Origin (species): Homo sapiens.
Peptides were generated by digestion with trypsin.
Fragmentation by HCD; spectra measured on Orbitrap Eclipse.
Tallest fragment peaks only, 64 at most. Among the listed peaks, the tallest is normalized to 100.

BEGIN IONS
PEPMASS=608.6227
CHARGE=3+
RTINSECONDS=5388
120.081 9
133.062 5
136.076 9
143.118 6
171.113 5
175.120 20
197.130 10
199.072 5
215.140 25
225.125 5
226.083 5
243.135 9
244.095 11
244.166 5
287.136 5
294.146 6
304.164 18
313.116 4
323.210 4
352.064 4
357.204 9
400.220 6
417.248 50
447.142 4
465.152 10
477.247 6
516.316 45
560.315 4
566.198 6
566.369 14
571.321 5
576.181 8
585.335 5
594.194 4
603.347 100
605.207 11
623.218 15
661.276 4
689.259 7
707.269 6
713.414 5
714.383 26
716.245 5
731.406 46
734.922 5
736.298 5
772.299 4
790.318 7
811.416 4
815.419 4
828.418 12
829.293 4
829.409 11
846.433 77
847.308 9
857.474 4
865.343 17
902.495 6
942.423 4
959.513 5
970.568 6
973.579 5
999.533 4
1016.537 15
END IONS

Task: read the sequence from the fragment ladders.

Neutral mass 1822.846 Da (precursor m/z 608.6227, 3+).

y series, read from the C-terminus, beginning at water plus a proton (19.018):
y1 175.120: +156.102 = R
y2 304.164: +129.044 = E
y3 417.248: +113.084 = L/I
y4 516.316: +99.068 = V
y5 603.347: +87.031 = S
y6 731.406: +128.059 = Q
y7 846.433: +115.027 = D
y8 959.513: +113.080 = L/I
y9 1016.537: +57.024 = G
Last y -> MH+ (whole peptide): 807.32 = a stretch of undetermined residues

b series read N-terminus first; origin at a proton (1.007):
b2 243.135: +242.128 = possibly E + L/I, or K + N (order not shown)
b3 465.152: +222.017 = C(+119.00)
b4 594.194: +129.042 = E
b5 707.269: +113.075 = L/I
b7 865.343: +158.074 = possibly A + S, or G + T (order not shown)

Given the precursor mass, the b ion at 707.269 and the y ion at 1016.537 break bonds that are 101.05 apart: T

These steps get as far as (242.128 Da)C(+119.00)ELTGLDQSVLER, leaving the gaps open. Read L as L or I.

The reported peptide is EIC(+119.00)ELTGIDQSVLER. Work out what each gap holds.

242.128 = EI (calculated 242.127)
Peptide mass: 1822.844 Da (calculated).

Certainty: probable, 90%
Annotation: 175.12 y1, 304.16 y2, 417.25 y3, 516.32 y4, 603.35 y5, 731.41 y6, 846.43 y7, 959.51 y8, 1016.54 y9, 243.14 b2, 465.15 b3, 594.19 b4, 707.27 b5, 865.34 b7, 287.14 y2-NH3, 400.22 y3-NH3, 585.34 y5-H2O, 714.38 y6-NH3, 357.20 y6-H2O++, 828.42 y7-H2O, 829.41 y7-NH3, 225.13 b2-H2O, 447.14 b3-H2O, 576.18 b4-H2O, 689.26 b5-H2O, 790.32 b6-H2O, 215.14 a2, 566.20 a4, 143.12 int GI-CO, 171.11 int GI, 244.10 int DQ, 352.06 int C(+119.00)E